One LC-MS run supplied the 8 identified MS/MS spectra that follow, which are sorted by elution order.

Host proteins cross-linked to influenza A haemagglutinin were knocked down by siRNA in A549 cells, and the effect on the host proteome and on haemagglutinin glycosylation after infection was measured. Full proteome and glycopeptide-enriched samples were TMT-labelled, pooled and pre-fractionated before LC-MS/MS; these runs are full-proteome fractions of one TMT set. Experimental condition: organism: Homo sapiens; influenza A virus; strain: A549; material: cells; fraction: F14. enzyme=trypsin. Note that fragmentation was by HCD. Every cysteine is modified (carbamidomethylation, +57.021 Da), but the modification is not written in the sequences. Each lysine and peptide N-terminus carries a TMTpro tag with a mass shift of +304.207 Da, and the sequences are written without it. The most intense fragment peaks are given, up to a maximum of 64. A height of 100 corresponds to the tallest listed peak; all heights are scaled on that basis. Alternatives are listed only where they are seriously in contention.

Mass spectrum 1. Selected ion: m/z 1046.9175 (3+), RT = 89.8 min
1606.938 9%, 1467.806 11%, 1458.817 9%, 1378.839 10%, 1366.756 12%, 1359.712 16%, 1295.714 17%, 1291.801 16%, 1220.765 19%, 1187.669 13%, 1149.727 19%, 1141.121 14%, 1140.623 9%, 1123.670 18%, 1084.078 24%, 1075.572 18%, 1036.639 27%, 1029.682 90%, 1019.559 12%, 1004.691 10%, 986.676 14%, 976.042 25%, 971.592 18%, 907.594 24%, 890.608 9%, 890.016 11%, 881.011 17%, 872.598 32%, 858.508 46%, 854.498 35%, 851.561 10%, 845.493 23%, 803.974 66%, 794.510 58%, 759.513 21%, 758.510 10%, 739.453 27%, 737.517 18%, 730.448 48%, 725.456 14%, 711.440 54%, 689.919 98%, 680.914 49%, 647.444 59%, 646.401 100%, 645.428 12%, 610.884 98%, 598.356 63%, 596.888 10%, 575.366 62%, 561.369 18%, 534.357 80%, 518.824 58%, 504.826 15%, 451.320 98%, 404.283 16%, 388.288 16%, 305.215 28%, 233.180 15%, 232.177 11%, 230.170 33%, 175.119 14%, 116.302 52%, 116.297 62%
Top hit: KNGQLAASVETAGDSELFLM(+15.99)K with an M+1 precursor (0.99)
Measured neutral mass: 3137.731 Da (M+1 peak)
Order not shown by the fragments: G3-Q4, G13-D14
Identified fragments: 305.215 = intact tag; 451.320 = y1; 518.824 = b4²⁺; 534.357 = y2-CH4SO; 575.366 = b5²⁺; 598.356 = y2; 610.884 = b6²⁺; 646.401 = b7²⁺; 647.444 = y3-CH4SO; 680.914 = b8-H2O²⁺; 689.919 = b8²⁺; 711.440 = y3; 730.448 = b9-H2O²⁺; 737.517 = b1; 739.453 = b9²⁺; 794.510 = y4-CH4SO; 803.974 = b10²⁺; 845.493 = b11-H2O²⁺; 851.561 = b2; 854.498 = b11²⁺; 858.508 = y4; 881.011 = b12-H2O²⁺; 890.016 = b12²⁺; 907.594 = y5-CH4SO; 971.592 = y5; 976.042 = b14²⁺; 1019.559 = b15²⁺; 1036.639 = b4; 1075.572 = b16-NH3²⁺; 1084.078 = b16²⁺; 1123.670 = y7-CH4SO; 1140.623 = b17²⁺; 1141.121 = b17²⁺+i; 1149.727 = b5; 1187.669 = y7; 1220.765 = b6; 1291.801 = b7; 1295.714 = y9-CH4SO; 1359.712 = y9; 1366.756 = y10-CH4SO; 1378.839 = b8; 1467.806 = y11-CH4SO; 1606.938 = b10

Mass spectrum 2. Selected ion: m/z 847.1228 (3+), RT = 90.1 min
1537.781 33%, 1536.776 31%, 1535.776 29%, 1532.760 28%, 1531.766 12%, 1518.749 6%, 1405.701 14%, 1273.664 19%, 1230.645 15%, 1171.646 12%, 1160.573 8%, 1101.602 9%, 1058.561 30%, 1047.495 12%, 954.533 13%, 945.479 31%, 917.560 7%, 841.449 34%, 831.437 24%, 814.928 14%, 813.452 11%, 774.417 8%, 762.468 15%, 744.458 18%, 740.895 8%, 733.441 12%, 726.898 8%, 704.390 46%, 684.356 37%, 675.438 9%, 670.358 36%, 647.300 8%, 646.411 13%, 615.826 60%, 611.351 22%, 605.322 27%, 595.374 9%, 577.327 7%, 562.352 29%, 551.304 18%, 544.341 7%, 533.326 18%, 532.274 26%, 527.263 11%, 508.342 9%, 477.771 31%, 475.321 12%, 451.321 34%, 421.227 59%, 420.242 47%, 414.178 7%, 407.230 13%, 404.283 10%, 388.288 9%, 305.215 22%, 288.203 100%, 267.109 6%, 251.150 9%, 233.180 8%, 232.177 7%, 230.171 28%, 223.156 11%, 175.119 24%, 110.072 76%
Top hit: DGQVHLFEHILNGYCK with an M+1 precursor (0.99)
Measured neutral mass: 2538.347 Da (M+1 peak)
Order not shown by the fragments: G2-Q3
Identified fragments: 110.072 = imm H; 223.156 = int(HL-CO); 251.150 = int(HL); 267.109 = int(EH); 305.215 = intact tag; 414.178 = int(FEH); 420.242 = b1; 421.227 = b5²⁺; 451.321 = y1; 477.771 = b6²⁺; 527.263 = int(HLFE); 551.304 = b7²⁺; 577.327 = a3; 605.322 = b3; 611.351 = y2; 615.826 = b8²⁺; 684.356 = b9²⁺; 704.390 = b4; 740.895 = b10²⁺; 774.417 = y3; 813.452 = a5; 831.437 = y4; 841.449 = b5; 945.479 = y5; 954.533 = b6; 1058.561 = y6; 1101.602 = b7; 1171.646 = y7; 1230.645 = b8

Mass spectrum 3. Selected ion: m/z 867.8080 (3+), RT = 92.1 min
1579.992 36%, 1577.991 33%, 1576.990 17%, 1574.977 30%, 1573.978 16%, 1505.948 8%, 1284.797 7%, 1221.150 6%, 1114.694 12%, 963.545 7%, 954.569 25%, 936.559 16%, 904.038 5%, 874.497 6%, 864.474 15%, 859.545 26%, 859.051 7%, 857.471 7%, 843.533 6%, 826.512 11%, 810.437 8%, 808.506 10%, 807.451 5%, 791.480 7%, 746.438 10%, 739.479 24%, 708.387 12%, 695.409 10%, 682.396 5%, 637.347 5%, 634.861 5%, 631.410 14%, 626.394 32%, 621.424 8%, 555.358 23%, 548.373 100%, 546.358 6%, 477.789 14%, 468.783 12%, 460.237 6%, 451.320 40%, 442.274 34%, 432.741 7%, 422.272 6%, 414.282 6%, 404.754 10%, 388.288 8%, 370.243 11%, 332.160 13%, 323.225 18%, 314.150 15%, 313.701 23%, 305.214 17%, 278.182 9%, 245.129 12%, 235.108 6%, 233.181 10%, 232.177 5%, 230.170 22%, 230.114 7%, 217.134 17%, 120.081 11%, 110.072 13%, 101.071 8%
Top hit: HLALSQPFSFTQQDM(+15.99)PK with an M+2 precursor (0.90)
Measured neutral mass: 2600.402 Da (M+2 peak)
Order not shown by the fragments: P7-Q13
Identified fragments: 101.071 = imm Q; 110.072 = imm H; 120.081 = imm F; 217.134 = int(PF-CO); 230.114 = int(TQ); 235.108 = int(FS); 245.129 = int(PF); 278.182 = b2²⁺; 305.214 = intact tag; 313.701 = b3²⁺; 314.150 = int(PFS-H2O); 332.160 = int(PFS); 370.243 = b4²⁺; 404.754 = b5-H2O²⁺; 414.282 = a1; 442.274 = b1; 451.320 = y1; 468.783 = b6-H2O²⁺; 477.789 = b6²⁺; 548.373 = y2; 555.358 = b2; 626.394 = b3; 631.410 = y3-CH4SO; 695.409 = y3; 708.387 = b10-NH3²⁺; 739.479 = b4; 746.438 = y4-CH4SO; 808.506 = b5-H2O; 810.437 = y4; 826.512 = b5; 874.497 = y5-CH4SO; 936.559 = b6-H2O; 954.569 = b6

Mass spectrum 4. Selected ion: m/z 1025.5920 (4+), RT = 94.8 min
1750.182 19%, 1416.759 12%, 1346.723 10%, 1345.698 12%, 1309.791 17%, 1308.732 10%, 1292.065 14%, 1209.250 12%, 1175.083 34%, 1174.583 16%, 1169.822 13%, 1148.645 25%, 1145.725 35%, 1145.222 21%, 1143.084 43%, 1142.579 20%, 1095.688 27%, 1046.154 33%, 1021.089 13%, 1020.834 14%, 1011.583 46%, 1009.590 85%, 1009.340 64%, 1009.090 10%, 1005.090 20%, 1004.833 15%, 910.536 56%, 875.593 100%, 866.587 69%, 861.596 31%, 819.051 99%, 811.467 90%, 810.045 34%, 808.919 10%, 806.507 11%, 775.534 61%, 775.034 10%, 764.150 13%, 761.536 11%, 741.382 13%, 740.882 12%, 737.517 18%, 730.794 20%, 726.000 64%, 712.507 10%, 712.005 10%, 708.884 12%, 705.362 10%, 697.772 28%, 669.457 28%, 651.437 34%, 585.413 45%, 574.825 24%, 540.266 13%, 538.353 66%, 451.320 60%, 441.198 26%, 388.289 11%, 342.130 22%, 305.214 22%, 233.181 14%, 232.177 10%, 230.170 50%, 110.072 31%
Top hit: KKPALVSIPEDVVQAEAGGM(+15.99)HTVCLSK with an M+2 precursor (0.99)
Measured neutral mass: 4098.339 Da (M+2 peak)
Order not shown by the fragments: P3-A4, P9-D11, A15-E16, G18-M20
Identified fragments: 110.072 = imm H; 305.214 = intact tag; 342.130 = int(PED); 441.198 = int(PEDV); 451.320 = y1; 538.353 = y2; 540.266 = int(PEDVV); 574.825 = y7²⁺; 585.413 = b2²⁺; 651.437 = y3; 669.457 = b4²⁺; 697.772 = b11³⁺; 705.362 = y10²⁺; 708.884 = y11-CH4SO²⁺; 726.000 = b5²⁺; 730.794 = b12³⁺; 737.517 = b1; 740.882 = y11²⁺; 741.382 = y11²⁺+i; 775.534 = b6²⁺; 806.507 = b14³⁺; 810.045 = b7-H2O²⁺; 811.467 = y4; 819.051 = b7²⁺; 866.587 = b8-H2O²⁺; 875.593 = b8²⁺; 910.536 = y5; 1009.090 = prec-CH4SO⁴⁺; 1009.340 = prec-CH4SO⁴⁺+i; 1009.590 = prec-CH4SO⁴⁺+2i; 1011.583 = y6; 1020.834 = prec-NH3⁴⁺; 1021.089 = prec-NH3⁴⁺+i; 1046.154 = b11²⁺; 1095.688 = b12²⁺; 1142.579 = y19-CH4SO²⁺; 1143.084 = y19-CH4SO²⁺+i; 1145.222 = b13²⁺; 1145.725 = b13²⁺+i; 1148.645 = y7; 1169.822 = b2; 1174.583 = y19²⁺; 1175.083 = y19²⁺+i; 1209.250 = b14²⁺; 1416.759 = y11-CH4SO; 1750.182 = b8

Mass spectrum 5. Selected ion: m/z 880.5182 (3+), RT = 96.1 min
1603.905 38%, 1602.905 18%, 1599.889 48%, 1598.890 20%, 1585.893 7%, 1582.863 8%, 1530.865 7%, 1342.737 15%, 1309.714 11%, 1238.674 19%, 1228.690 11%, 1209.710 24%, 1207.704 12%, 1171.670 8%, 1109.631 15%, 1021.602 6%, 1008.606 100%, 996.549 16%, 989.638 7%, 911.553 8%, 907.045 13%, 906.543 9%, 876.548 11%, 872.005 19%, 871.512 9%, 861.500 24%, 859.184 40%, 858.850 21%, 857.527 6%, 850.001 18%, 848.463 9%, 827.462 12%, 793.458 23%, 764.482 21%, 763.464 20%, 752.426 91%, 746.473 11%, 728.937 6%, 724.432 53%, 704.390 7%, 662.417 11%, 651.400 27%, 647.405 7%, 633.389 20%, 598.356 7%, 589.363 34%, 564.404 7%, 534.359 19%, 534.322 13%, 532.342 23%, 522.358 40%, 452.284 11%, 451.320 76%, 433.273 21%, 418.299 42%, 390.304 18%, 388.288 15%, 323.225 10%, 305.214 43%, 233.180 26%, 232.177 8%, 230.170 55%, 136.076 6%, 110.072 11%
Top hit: QTVLDKYELLTQM(+15.99)K with an M+1 precursor (0.99)
Measured neutral mass: 2638.533 Da (M+1 peak)
Order not shown by the fragments: T11-Q12
Identified fragments: 136.076 = imm Y; 305.214 = intact tag; 433.273 = b1; 451.320 = y1; 534.322 = b2; 534.359 = y2-CH4SO; 598.356 = y2; 633.389 = b3; 647.405 = b6²⁺; 662.417 = y3-CH4SO; 728.937 = b7²⁺; 746.473 = b4; 763.464 = y4-CH4SO; 793.458 = b8²⁺; 827.462 = y4; 850.001 = b9²⁺; 858.850 = prec-CH4SO³⁺; 859.184 = prec-CH4SO³⁺+i; 861.500 = b5; 876.548 = y5-CH4SO; 906.543 = b10²⁺; 907.045 = b10²⁺+i; 989.638 = y6-CH4SO

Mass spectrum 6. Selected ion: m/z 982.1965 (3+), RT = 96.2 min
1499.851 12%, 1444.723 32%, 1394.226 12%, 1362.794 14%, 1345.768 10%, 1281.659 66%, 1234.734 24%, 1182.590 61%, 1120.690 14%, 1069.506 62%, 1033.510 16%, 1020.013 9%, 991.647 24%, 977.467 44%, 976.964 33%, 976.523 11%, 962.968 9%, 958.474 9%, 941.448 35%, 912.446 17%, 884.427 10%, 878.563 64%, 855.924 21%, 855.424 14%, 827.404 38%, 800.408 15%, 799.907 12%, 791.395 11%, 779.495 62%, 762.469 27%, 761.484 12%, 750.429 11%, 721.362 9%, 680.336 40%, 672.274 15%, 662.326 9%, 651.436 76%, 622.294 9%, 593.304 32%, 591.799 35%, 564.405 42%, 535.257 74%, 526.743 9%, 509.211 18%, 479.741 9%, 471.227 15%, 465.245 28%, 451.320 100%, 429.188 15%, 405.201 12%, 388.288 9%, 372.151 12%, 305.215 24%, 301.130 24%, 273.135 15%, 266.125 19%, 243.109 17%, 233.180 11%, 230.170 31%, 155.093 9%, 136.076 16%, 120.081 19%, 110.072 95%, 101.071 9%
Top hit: CQSFNQLVYHQNEIVQSLK with an M+1 precursor (0.99)
Measured neutral mass: 2943.568 Da (M+1 peak)
Order not shown by the fragments: none
Identified fragments: 101.071 = imm Q; 110.072 = imm H; 120.081 = imm F; 136.076 = imm Y; 243.109 = int(NQ); 266.125 = int(HQ); 273.135 = int(YH-CO); 301.130 = int(YH); 305.215 = intact tag; 372.151 = int(QNE); 429.188 = int(YHQ); 451.320 = y1; 465.245 = b1; 509.211 = int(HQNE); 564.405 = y2; 593.304 = b2; 651.436 = y3; 662.326 = b3-H2O; 680.336 = b3; 750.429 = y10²⁺; 761.484 = y4-H2O; 762.469 = y4-NH3; 779.495 = y4; 791.395 = b10²⁺; 827.404 = b4; 855.424 = b11²⁺; 855.924 = b11²⁺+i; 878.563 = y5; 912.446 = b12²⁺; 941.448 = b5; 976.964 = b13²⁺; 977.467 = b13²⁺+i; 991.647 = y6; 1033.510 = b14²⁺; 1069.506 = b6; 1120.690 = y7; 1182.590 = b7; 1234.734 = y8; 1281.659 = b8; 1345.768 = y9-NH3; 1362.794 = y9; 1444.723 = b9; 1499.851 = y10

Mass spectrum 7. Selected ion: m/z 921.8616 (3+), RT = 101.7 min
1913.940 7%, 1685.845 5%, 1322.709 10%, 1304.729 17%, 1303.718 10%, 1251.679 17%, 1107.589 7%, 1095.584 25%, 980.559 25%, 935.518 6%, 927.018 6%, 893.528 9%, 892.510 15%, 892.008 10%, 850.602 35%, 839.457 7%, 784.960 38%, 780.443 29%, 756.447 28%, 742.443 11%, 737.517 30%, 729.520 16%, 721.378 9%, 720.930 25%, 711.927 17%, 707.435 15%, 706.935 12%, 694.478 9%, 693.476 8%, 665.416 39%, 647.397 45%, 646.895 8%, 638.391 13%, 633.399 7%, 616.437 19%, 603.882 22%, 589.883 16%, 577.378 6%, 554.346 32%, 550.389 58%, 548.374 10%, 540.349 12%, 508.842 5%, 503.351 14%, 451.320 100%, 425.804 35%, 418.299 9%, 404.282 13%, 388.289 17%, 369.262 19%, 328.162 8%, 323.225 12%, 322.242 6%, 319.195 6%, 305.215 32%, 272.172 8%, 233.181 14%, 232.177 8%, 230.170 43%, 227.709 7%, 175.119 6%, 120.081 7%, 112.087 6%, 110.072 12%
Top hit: KLPCVSFAGVDSLDDVK with an M+1 precursor (0.99)
Measured neutral mass: 2762.563 Da (M+1 peak)
Order not shown by the fragments: P3-C4
Identified fragments: 120.081 = imm F; 305.215 = intact tag; 369.262 = b1²⁺; 425.804 = b2²⁺; 451.320 = y1; 550.389 = y2; 554.346 = b4²⁺; 603.882 = b5²⁺; 638.391 = b6-H2O²⁺; 647.397 = b6²⁺; 665.416 = y3; 711.927 = b7-H2O²⁺; 720.930 = b7²⁺; 737.517 = b1; 756.447 = b8²⁺; 780.443 = y4; 784.960 = b9²⁺; 850.602 = b2; 892.008 = b11²⁺; 892.510 = b11²⁺+i; 893.528 = y5; 927.018 = b12-NH3²⁺; 935.518 = b12²⁺; 980.559 = y6; 1095.584 = y7; 1251.679 = y9; 1322.709 = y10

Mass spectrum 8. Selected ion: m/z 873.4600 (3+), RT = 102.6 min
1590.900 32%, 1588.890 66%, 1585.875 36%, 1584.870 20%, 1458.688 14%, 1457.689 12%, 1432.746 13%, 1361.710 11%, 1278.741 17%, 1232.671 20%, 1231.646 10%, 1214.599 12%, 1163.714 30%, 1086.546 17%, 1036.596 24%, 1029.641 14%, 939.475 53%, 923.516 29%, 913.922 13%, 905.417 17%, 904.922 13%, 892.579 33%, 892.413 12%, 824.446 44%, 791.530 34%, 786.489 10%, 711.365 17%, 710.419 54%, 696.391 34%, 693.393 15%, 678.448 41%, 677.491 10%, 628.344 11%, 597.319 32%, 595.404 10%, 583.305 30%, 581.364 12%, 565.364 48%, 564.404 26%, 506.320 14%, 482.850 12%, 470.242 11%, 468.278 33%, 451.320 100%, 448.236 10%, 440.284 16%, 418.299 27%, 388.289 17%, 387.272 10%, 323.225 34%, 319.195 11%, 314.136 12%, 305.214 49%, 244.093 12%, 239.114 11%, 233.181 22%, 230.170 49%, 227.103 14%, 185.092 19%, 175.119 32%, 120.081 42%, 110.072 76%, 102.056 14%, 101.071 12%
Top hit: YEVQDFQENMHTLLNK with an M+1 precursor (0.99)
Measured neutral mass: 2617.358 Da (M+1 peak)
Order not shown by the fragments: E8-N9
Identified fragments: 101.071 = imm Q; 102.056 = imm E; 110.072 = imm H; 120.081 = imm F; 239.114 = int(HT); 244.093 = int(QD); 305.214 = intact tag; 440.284 = a1; 451.320 = y1; 468.278 = b1; 506.320 = y6-H2O²⁺; 565.364 = y2; 597.319 = b2; 678.448 = y3; 696.391 = b3; 791.530 = y4; 824.446 = b4; 892.579 = y5; 904.922 = b12-H2O²⁺; 905.417 = b12-NH3²⁺; 913.922 = b12²⁺; 939.475 = b5; 1029.641 = y6; 1086.546 = b6; 1214.599 = b7; 1457.689 = b9; 1458.688 = b9+i